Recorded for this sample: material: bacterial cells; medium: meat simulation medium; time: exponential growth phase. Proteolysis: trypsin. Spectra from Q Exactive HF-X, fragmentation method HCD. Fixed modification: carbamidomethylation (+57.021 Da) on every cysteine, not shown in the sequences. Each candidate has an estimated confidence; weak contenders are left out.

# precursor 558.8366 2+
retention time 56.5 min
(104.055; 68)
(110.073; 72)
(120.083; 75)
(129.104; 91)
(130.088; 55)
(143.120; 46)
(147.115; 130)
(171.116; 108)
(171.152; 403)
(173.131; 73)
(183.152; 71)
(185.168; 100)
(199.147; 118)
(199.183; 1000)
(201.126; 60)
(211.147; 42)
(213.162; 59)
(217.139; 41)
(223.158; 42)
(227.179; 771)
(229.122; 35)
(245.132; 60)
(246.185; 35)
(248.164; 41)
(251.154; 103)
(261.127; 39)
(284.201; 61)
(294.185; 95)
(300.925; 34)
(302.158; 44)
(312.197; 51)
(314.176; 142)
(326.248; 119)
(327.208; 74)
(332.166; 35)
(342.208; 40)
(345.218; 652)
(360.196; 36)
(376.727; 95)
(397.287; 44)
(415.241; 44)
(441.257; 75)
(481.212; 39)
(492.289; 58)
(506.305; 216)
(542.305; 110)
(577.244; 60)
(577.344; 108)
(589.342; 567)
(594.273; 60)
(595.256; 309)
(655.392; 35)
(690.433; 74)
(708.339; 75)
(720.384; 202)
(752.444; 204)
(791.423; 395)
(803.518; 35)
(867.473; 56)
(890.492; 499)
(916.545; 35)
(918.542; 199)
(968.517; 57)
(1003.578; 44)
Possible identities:
#1 LLVAMPFPTK: firm
Modifications: none | Calculated monoisotopic mass: 1115.6413 Da | Backbone bonds with an ion: 9 of 9 | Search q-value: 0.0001 | Organism: Brochothrix thermosphacta | Precursor neutral mass: 1115.659 Da | Residues the ladder does not order: none
Fragment ions:
(104.055; 68) "Imm-M"
(110.073; 72) "?"
(120.083; 75) "Imm-F"
(129.104; 91) "y1-H2O"
(130.088; 55) "y1-NH3"
(143.120; 46) "VA-CO internal"
(147.115; 130) "y1"
(171.116; 108) "VA internal"
(171.152; 403) "?"
(173.131; 73) "?"
(183.152; 71) "?"
(185.168; 100) "LV-CO internal"
(199.147; 118) "?"
(199.183; 1000) "a2"
(201.126; 60) "?"
(211.147; 42) "?"
(213.162; 59) "LV internal"
(217.139; 41) "?"
(223.158; 42) "?"
(227.179; 771) "b2"
(229.122; 35) "?"
(245.132; 60) "PF internal"
(246.185; 35) "?"
(248.164; 41) "y2"
(251.154; 103) "?"
(261.127; 39) "?"
(284.201; 61) "LVA internal"
(294.185; 95) "?"
(300.925; 34) "?"
(302.158; 44) "VAM internal"
(312.197; 51) "?"
(314.176; 142) "?"
(326.248; 119) "b3"
(327.208; 74) "y3-H2O"
(332.166; 35) "?"
(342.208; 40) "?"
(345.218; 652) "y3"
(360.196; 36) "?"
(376.727; 95) "?"
(397.287; 44) "b4"
(415.241; 44) "LVAM internal"
(441.257; 75) "?"
(481.212; 39) "?"
(492.289; 58) "y4"
(506.305; 216) "?"
(542.305; 110) "?"
(577.244; 60) "?"
(577.344; 108) "?"
(589.342; 567) "y5"
(594.273; 60) "?"
(595.256; 309) "?"
(655.392; 35) "?"
(690.433; 74) "?"
(708.339; 75) "?"
(720.384; 202) "y6"
(752.444; 204) "?"
(791.423; 395) "y7"
(803.518; 35) "?"
(867.473; 56) "?"
(890.492; 499) "y8"
(916.545; 35) "?"
(918.542; 199) "?"
(968.517; 57) "?"
(1003.578; 44) "y9"
Probable co-eluting peptide: VVDLLAPYVK, charge 2, m/z 558.85; its peaks: b2 199.147, y2 246.185, b3 314.176, y4 506.305, y5 577.344, y7 803.518, y8 918.542